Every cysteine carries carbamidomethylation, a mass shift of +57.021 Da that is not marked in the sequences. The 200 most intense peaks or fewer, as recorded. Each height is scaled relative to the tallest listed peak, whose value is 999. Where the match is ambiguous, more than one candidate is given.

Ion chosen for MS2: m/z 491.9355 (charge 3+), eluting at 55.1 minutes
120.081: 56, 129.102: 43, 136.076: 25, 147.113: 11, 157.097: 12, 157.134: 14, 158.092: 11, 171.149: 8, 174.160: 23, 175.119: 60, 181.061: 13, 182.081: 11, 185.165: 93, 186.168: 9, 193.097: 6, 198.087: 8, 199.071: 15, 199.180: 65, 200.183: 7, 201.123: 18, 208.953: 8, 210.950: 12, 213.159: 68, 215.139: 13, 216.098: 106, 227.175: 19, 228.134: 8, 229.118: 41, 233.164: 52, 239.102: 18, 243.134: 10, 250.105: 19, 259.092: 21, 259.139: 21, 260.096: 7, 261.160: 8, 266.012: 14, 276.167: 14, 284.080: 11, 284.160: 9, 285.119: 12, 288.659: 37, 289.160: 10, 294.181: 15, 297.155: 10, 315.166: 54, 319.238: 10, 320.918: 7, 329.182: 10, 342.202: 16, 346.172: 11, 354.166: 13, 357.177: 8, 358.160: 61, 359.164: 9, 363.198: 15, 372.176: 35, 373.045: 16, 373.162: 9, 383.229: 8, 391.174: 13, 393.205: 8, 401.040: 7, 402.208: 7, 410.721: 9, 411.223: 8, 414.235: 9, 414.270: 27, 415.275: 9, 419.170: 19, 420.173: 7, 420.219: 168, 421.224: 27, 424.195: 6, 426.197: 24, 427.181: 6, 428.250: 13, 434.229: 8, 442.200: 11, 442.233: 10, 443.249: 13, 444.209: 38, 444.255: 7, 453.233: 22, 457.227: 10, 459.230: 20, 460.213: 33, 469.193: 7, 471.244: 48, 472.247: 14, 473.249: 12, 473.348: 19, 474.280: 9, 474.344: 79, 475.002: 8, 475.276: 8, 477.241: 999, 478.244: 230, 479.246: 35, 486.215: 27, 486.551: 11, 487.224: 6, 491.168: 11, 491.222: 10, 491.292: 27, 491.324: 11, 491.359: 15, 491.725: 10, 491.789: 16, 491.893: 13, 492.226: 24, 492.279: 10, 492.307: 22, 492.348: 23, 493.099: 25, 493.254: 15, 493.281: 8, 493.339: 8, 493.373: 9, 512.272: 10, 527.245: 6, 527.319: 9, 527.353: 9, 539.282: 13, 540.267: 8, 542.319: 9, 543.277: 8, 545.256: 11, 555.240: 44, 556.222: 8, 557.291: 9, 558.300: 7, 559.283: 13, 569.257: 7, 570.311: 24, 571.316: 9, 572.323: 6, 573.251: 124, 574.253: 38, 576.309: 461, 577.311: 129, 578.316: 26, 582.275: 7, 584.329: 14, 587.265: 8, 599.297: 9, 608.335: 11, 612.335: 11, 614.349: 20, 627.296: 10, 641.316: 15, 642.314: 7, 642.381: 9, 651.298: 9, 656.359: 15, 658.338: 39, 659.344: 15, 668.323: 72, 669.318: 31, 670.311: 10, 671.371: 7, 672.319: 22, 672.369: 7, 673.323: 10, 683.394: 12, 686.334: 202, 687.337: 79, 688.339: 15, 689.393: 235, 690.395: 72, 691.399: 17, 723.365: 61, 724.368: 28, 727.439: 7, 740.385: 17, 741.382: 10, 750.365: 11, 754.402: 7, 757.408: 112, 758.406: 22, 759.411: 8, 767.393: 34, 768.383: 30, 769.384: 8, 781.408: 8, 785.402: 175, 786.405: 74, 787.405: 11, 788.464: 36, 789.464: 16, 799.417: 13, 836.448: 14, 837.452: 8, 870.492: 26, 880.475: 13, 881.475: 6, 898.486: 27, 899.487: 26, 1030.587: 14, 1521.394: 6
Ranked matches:
#1 SQVEEIVLVGGSTR (confidence 99%)
Modified residues: none; Molecular formula: C62H108N18O23; Monoisotopic mass: 1472.7835 Da; Precursor error: +0.8 ppm; Matched intensity: 74%; Bond coverage: 12 of 13; Measured neutral mass: 1472.785 Da
Ions assigned: int(VG-CO) 129.102, int(VG) 157.097, y1-NH3 158.092, y1 175.119, int(IV-CO) 185.165, int(IV-CO) 13C 186.168, b2-H2O 198.087, b2-NH3 199.071, int(VE-CO) 201.123, int(IV) 213.159, int(EI-CO) 215.139, b2 216.098, int(QV) 228.134, int(VE) 229.118, int(EI) 243.134, int(EE) 259.092, y2-NH3 259.139, int(EE) 13C 260.096, y2 276.167, y6++ 288.659, y6++ 13C 289.160, b3-H2O 297.155, b3 315.166, int(EIV) 342.202, y3-NH3 346.172, int(EEI-H2O) 354.166, int(QVE) 357.177, int(VEE) 358.160, int(VEE) 13C 359.164, y3 363.198, int(EEI) 372.176, y4-H2O 402.208, y4 420.219, y4 13C 421.224, b4-H2O 426.197, b4-NH3 427.181, b4 444.209, y5-H2O 459.230, y5-NH3 460.213, int(VEEI) 471.244, int(VEEI) 13C 472.247, y5 477.241, y5 13C 478.244, y5 13C2 479.246, int(QVEE) 486.215, a5 545.256, b5-H2O 555.240, b5-NH3 556.222, y6-NH3 559.283, b5 573.251, b5 13C 574.253, y6 576.309, y6 13C 577.311, y6 13C2 578.316, a6 658.338, a6 13C 659.344, b6-H2O 668.323, b6 686.334, b6 13C 687.337, b6 13C2 688.339, y7 689.393, y7 13C 690.395, y7 13C2 691.399, a7 757.408, a7 13C 758.406, a7 13C2 759.411, b7-H2O 767.393, b7-NH3 768.383, b7-NH3 13C 769.384, b7 785.402, b7 13C 786.405, b7 13C2 787.405, y8 788.464, y8 13C 789.464, a8 870.492, b8-H2O 880.475, b8-H2O 13C 881.475, b8 898.486, b8 13C 899.487, y10 1030.587

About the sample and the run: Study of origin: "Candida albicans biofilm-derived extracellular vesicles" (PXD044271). The material is from Candida albicans. Sample details: strain: SC5314; material: biofilm-derived extracellular vesicles; medium: RPMI 1640 with HEPES; time: 48 h biofilm growth. Digested with trypsin. Acquired on Q Exactive HF.